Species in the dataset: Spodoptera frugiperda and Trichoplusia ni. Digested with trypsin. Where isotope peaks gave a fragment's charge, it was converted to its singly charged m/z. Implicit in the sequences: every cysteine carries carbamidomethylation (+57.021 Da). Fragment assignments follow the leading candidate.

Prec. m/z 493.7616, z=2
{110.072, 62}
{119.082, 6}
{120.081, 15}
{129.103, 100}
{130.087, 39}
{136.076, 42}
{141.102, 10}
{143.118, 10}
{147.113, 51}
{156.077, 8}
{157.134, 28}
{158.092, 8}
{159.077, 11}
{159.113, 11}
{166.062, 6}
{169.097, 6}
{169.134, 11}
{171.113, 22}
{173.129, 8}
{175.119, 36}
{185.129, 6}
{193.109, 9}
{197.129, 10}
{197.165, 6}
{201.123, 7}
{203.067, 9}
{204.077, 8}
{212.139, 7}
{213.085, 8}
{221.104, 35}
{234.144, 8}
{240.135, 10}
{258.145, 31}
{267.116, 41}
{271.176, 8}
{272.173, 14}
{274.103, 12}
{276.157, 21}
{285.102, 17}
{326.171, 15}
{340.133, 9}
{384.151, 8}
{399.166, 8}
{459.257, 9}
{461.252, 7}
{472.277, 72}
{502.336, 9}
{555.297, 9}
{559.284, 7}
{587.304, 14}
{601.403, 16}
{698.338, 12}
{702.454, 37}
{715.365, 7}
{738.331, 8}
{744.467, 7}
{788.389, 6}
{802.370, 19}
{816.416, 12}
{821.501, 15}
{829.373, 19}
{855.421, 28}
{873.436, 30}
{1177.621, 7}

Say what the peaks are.
129.10: y1-H2O+; 472.28: y4+; 147.11: y1+; 130.09: y1-NH3+; 258.15: y2-H2O+; 873.44: y8+; 855.42: y8-H2O+; 171.11: b2+; 276.16: y2+; 326.17: int(PVE); 587.30: y5+; 816.42: y7+; 698.34: y6-NH3+; 143.12: a2+; 715.37: y6+

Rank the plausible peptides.
LGTQDPVEK [99%]

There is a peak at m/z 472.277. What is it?
m/z 472.277 is due to y4+, that is, the last 4 residues (PVEK), charge 1+.

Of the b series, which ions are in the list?
b2.

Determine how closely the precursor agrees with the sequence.
+0.6 ppm, based on a calculated m/z of 493.7613.

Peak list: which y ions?
y1, y2, y4, y5, y6, y7 and y8.